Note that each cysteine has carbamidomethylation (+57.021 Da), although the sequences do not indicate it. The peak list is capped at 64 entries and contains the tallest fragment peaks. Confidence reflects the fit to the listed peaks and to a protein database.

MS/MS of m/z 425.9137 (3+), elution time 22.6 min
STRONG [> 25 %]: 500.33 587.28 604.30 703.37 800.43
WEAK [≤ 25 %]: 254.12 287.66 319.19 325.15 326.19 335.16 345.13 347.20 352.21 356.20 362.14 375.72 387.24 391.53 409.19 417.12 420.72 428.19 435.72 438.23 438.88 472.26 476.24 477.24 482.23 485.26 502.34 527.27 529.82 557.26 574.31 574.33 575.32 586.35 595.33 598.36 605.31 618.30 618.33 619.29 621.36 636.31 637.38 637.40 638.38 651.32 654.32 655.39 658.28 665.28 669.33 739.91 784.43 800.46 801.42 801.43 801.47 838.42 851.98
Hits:
1) SFIKPVQESLK (very high)
Formula: C59H98N14O17; Monoisotopic mass: 1274.7234 Da; Precursor mass error: -3.3 ppm; Bonds covered: 3 of 10; Observed mass: 1274.719 Da
Labelled peaks: {"y(3)": 347.20, "y(5)": 604.30, "y(6)": 703.37, "y(6)^2": 352.21, "y(5)-17": 587.28, "y(4) or b(4)": 476.24, "y(7) or b(7)": 800.43, "y(5) 13C": 605.31}

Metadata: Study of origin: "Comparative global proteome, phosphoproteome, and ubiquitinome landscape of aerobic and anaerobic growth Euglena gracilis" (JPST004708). Species of origin: Euglena gracilis. Sample conditions: strain: NIES-48; material: cells; treatment: anaerobic (sealed, dark, no shaking, 2 days); medium: nitrogen-free modified Cramer-Myers medium pH 3.5; extract: K-epsilon-GG ubiquitin remnant peptide enrichment; method: timsTOF HT, 60 min gradient, DDA. Digestion enzyme: trypsin. Low-resolution MS/MS; allow 0.5 m/z on fragment masses.